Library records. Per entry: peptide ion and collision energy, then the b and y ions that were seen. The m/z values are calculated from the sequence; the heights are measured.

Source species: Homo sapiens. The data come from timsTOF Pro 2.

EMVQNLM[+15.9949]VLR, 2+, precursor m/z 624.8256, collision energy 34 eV
[
[288.2030] 68.1 <y2>
[360.1588] 50.7 <b3>
[534.3068] 100.0 <y4>
[647.3909] 86.1 <y5>
[715.3444] 54.9 <b6>
[761.4338] 41.0 <y6>
[889.4924] 84.7 <y7>
[961.4482] 40.3 <b8>
[988.5608] 22.2 <y8>
[1119.6013] 44.4 <y9>
]

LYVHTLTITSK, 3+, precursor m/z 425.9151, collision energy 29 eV
[
[234.1448] 21.4 <y2>
[335.1925] 20.6 <y3>
[414.7343] 36.8 <b7 2+>
[448.2766] 14.3 <y4>
[450.7611] 31.9 <y8 2+>
[471.2764] 24.5 <b8 2+>
[500.2953] 26.9 <y9 2+>
[513.2820] 18.1 <b4>
[549.3243] 39.8 <y5>
[581.8270] 100.0 <y10 2+>
[614.3297] 23.1 <b5>
[662.4083] 45.9 <y6>
[727.4138] 11.0 <b6>
[763.4560] 27.2 <y7>
[828.4614] 15.4 <b7>
[900.5149] 21.7 <y8>
[941.5455] 17.3 <b8>
[999.5833] 12.1 <y9>
]

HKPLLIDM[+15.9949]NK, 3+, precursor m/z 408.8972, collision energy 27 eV
[
[261.1557] 82.3 <y2>
[408.1911] 90.6 <y3>
[476.2980] 100.0 <b4>
[523.2181] 76.0 <y4>
[589.3820] 40.6 <b5>
[636.3021] 87.5 <y5>
[749.3862] 67.7 <y6>
]

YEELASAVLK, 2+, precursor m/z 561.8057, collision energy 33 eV
[
[293.1132] 63.8 <b2>
[422.1558] 40.2 <b3>
[517.3344] 32.3 <y5>
[588.3715] 97.7 <y6>
[606.2770] 55.9 <b5>
[701.4556] 55.1 <y7>
[830.4982] 100.0 <y8>
[863.4146] 40.9 <b8>
[959.5408] 7.1 <y9>
]

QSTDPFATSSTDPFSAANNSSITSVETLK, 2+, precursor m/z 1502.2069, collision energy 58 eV
[
[432.1725] 100.0 <b4>
[676.3876] 43.5 <y6>
[747.3308] 30.6 <b7>
[777.4352] 49.1 <y7>
[1238.5172] 34.3 <b12>
[1521.7755] 16.7 <y15>
[1569.6704] 35.2 <b15>
[1640.7075] 8.3 <b16>
[1668.8439] 8.3 <y16>
]

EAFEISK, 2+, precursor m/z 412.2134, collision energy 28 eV
[
[234.1448] 34.9 <y2>
[347.2289] 100.0 <y3>
[348.1554] 34.9 <b3>
[476.2715] 97.0 <y4>
[477.1980] 68.7 <b4>
[623.3399] 63.9 <y5>
[677.3141] 52.4 <b6>
[694.3770] 44.6 <y6>
]